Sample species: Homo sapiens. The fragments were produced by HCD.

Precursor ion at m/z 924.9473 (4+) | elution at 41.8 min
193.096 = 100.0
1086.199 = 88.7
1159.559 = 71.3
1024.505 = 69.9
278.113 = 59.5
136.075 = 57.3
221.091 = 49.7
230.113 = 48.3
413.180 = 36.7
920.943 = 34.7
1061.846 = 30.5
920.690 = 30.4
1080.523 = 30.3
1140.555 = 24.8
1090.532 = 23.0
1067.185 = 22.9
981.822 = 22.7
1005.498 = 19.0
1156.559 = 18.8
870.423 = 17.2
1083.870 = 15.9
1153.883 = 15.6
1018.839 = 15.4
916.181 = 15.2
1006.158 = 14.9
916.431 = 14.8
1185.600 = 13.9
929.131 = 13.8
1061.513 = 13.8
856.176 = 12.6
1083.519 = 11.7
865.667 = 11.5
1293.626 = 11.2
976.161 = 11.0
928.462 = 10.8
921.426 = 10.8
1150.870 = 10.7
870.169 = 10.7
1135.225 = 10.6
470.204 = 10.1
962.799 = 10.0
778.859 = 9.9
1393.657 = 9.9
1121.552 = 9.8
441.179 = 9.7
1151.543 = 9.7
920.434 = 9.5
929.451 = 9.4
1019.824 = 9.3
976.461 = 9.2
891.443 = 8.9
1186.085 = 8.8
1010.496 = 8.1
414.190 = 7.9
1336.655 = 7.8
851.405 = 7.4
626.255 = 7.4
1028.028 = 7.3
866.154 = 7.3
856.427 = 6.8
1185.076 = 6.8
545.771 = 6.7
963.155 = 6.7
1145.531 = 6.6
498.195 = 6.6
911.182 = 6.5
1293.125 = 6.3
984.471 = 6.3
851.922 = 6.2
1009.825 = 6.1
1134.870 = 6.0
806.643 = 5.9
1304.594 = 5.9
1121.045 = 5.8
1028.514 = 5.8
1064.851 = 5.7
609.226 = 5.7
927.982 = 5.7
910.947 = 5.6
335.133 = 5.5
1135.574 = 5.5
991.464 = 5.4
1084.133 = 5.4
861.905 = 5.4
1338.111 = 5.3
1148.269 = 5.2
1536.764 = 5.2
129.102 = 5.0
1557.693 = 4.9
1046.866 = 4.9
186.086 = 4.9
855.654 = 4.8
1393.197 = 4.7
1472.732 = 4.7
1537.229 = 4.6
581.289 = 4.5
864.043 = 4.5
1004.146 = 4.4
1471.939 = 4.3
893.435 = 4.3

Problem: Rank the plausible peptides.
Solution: GYGYGQGAGTLSTDKGESLGIKHEEAPGHRPTTNPN, 99%

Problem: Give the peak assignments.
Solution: [(193.096, "a2"), (1086.199, "y32+++"), (1159.559, "y34+++"), (1024.505, "y30+++"), (278.113, "b3"), (136.075, "imm(Y)"), (221.091, "b2"), (230.113, "y2"), (413.180, "a4"), (920.943, "precursor-NH3++++ isotope"), (920.690, "precursor-NH3++++"), (1140.555, "y33+++"), (1090.532, "y10"), (1067.185, "y31+++"), (981.822, "y28+++"), (1005.498, "y29+++"), (1156.559, "b34+++"), (1018.839, "b30+++"), (929.131, "y26+++"), (1083.519, "y20-H2O++"), (1293.626, "y24++ isotope"), (470.204, "a5"), (962.799, "y27+++"), (778.859, "y14++"), (1121.552, "y21++ isotope"), (441.179, "b4"), (920.434, "precursor-H2O++++"), (976.461, "y9-NH3"), (891.443, "y25+++"), (1336.655, "y25++"), (626.255, "b6"), (1028.028, "y19++"), (545.771, "y10++"), (498.195, "b5"), (1293.125, "y24++"), (1121.045, "y21++"), (609.226, "b6-NH3"), (186.086, "internal GQ"), (1393.197, "y26++"), (581.289, "y11++")]

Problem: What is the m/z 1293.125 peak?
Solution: m/z: 1293.125 | Ion: y24++ | Description: the last 24 residues (TDKGESLGIKHEEAPGHRPTTNPN), charge 2+